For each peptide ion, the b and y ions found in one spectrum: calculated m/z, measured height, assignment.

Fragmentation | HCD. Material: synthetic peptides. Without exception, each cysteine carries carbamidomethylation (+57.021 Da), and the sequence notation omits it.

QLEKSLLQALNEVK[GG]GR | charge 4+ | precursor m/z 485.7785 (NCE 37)
175.119 11 y1
232.140 40 y2
242.150 19 b2
287.177 3 y4^2
351.698 1 y5^2
371.193 2 b3
406.747 3 b7^2
408.720 2 y6^2
470.777 2 b8^2
474.278 100 y3
481.276 3 y12^3
499.287 7 b4
506.295 3 b9^2
573.347 42 y4
586.320 1 b5
589.332 1 b15^3
684.380 9 b12^2
699.404 4 b6
702.389 26 y5
812.488 3 b7
816.432 34 y6
929.516 9 y7
1000.553 7 y8
1011.583 2 b9

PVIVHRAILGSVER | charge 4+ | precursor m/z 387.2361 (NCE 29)
175.119 43 y1
197.128 50 b2
202.119 6 y3^2
234.818 11 b6^3
245.635 4 y4^2
258.498 10 b7^3
296.192 10 b8^3
304.162 100 y2
310.213 19 b3
333.887 4 b9^3
351.724 31 b6^2
352.894 1 b10^3
387.243 91 b7^2
403.230 54 y3
409.281 4 b4
443.785 37 b8^2
490.262 34 y4
500.327 7 b9^2
528.837 10 b10^2
547.283 62 y5
569.328 10 y10^2
572.353 5 b11^2
618.862 7 y11^2
660.367 5 y6
675.404 1 y12^2
773.478 8 b7
886.562 3 b8

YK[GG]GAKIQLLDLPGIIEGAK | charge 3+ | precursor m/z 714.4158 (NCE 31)
136.074 8 Imm-Y
147.113 3 y1
275.171 6 y3
392.732 35 y8^2
404.214 7 y4
406.208 11 b2
449.274 3 y9^2
452.256 7 b7^2
508.798 19 b8^2
517.298 7 y5
534.267 4 b4
565.340 11 b9^2
622.854 45 b10^2
630.382 2 y6
662.362 4 b5
679.396 11 b11^2
687.404 12 y7
756.433 3 b13^2
775.446 6 b6
784.456 100 y8
804.490 2 y15^2
812.975 2 b14^2
868.519 14 y17^2
869.517 6 b15^2
897.540 13 y9
903.505 6 b7
989.588 3 y18^2
1012.567 32 y10
1016.589 6 b8
1125.651 13 y11
1129.673 2 b9
1238.735 5 y12
1244.700 5 b10
1357.784 4 b11
1366.794 1 y13

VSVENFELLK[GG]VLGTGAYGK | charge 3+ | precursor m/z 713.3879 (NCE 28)
147.113 4 y1
187.108 26 b2
204.134 10 y2
286.176 2 b3
367.198 12 y3
383.708 2 y8^2
415.219 5 b4
438.235 2 y4
495.256 13 y5
529.262 3 b5
554.311 17 y10^2
596.304 13 y6
610.854 9 y11^2
637.343 6 b10^2
653.325 100 y7
667.396 6 y12^2
676.330 3 b6
686.877 2 b11^2
731.917 5 y13^2
766.409 65 y8
805.451 9 y14^2
862.473 15 y15^2
865.478 42 y9
918.457 14 b8
926.994 28 y16^2
968.015 3 b17^2
976.528 26 y17^2
1020.044 30 y18^2
1031.541 8 b9
1107.616 16 y10
1220.700 8 y11
1273.679 4 b10
1333.784 5 y12
1372.747 1 b11
1462.826 1 y13

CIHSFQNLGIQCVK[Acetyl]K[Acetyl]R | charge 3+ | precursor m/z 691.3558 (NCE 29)
175.119 21 y1
258.169 2 y3^2
307.703 7 y4^2
345.224 21 y2
387.174 3 b6^2
387.718 9 y5^2
411.181 11 b3
444.195 17 b7^2
451.747 13 y6^2
498.213 7 b4
500.737 10 b8^2
508.289 2 y7^2
515.330 49 y3
529.248 17 b9^2
593.342 2 y9^2
614.398 33 y4
645.281 6 b5
729.834 2 b12^2
773.340 16 b6
774.429 81 y5
887.383 42 b7
902.488 100 y6
1000.467 16 b8
1015.572 13 y7
1057.488 66 b9
1072.593 42 y8
1170.572 17 b10
1298.631 3 b11

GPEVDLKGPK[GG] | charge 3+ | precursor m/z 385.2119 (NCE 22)
155.081 100 b2
208.119 10 y3^2
261.156 19 y1
284.124 81 b3
328.708 57 y5^2
358.208 81 y2
370.203 29 b7^2
383.193 14 b4
386.222 19 y6^2
415.230 62 y3
435.756 38 y7^2
498.219 62 b5
500.277 29 y8^2
543.325 33 y4
548.803 33 y9^2
611.304 10 b6
656.409 24 y5
771.436 52 y6

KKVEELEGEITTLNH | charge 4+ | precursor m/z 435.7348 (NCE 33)
129.102 35 b2^2
156.077 100 y1
242.629 3 y4^2
257.197 3 b2
270.120 30 y2
293.153 2 y5^2
356.266 3 b3
364.221 4 b6^2
383.204 17 y3
414.217 1 y7^2
428.742 2 b7^2
457.253 7 b8^2
484.251 24 y4
485.308 2 b4
521.774 10 b9^2
585.299 16 y5
614.351 6 b5
698.383 1 y6
727.435 4 b6
856.477 4 b7
913.499 7 b8
1042.542 6 b9

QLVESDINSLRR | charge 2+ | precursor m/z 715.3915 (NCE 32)
175.119 86 y1
242.150 61 b2
331.220 3 y2
341.218 33 b3
379.735 100 y6^2
437.249 6 y7^2
444.304 3 y3
470.261 11 b4
480.765 64 y8^2
531.336 8 y4
545.286 11 y9^2
594.820 31 y10^2
628.336 31 b11^2
645.379 8 y5
651.362 25 y11^2
672.320 14 b6
758.463 61 y6
873.490 8 y7
960.522 19 y8
1089.565 22 y9
1188.633 22 y10
1255.664 19 b11
1301.717 3 y11

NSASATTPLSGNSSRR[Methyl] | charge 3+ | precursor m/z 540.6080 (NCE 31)
189.135 2 y1
202.082 16 b2
273.119 8 b3
360.151 1 b4
494.270 22 y9^2
544.794 15 y10^2
595.318 35 y11^2
630.836 35 y12^2
674.352 100 y13^2
709.871 63 y14^2
753.387 10 y15^2
987.533 2 y9

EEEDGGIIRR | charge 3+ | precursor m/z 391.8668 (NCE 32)
175.119 20 y1
222.656 2 y3^2
259.092 2 b2
279.198 3 y4^2
307.708 6 y5^2
336.219 100 y6^2
393.733 42 y7^2
444.304 3 y3
458.254 39 y8^2
522.775 6 y9^2

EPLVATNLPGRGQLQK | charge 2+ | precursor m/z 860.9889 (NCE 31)
147.113 8 y1
227.103 8 b2
275.171 6 y2
340.187 14 b3
388.255 5 y3
439.255 18 b4
510.292 12 b5
573.336 3 y5
606.346 8 y11^2
611.340 3 b6
641.865 8 y12^2
691.399 13 y13^2
725.383 3 b7
747.941 4 y14^2
786.458 3 y7
787.936 6 b15^2
796.468 19 y15^2
838.467 8 b8
883.511 100 y8
996.595 24 y9
1110.638 28 y10
1211.686 45 y11
1282.723 71 y12
1381.791 15 y13
1446.806 3 b14
1494.875 3 y14